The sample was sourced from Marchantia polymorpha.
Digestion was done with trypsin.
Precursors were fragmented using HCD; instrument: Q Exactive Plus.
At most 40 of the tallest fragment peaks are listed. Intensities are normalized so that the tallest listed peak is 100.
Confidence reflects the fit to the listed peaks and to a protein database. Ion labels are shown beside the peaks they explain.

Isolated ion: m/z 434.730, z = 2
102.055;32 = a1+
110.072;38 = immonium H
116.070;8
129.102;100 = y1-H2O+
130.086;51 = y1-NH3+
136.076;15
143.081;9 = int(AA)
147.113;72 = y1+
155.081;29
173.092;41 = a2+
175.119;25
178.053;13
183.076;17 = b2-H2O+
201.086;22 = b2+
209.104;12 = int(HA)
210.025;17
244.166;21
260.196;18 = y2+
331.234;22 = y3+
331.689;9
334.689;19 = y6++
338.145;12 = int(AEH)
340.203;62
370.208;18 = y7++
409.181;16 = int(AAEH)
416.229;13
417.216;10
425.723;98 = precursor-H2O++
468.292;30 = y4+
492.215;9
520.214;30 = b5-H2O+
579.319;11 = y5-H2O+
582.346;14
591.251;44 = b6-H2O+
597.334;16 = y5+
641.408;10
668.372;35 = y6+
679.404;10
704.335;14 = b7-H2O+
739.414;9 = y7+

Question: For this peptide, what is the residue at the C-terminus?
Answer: K, lysine.

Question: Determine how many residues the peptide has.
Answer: Residues: 8.

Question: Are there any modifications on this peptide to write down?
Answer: Modifications to report: none.

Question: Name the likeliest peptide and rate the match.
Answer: EAAEHALK 0.99

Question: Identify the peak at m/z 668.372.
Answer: m/z 668.372: y6+, the last 6 residues (AEHALK), charge 1+.

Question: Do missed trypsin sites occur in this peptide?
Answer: None present.

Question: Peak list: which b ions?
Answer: b2.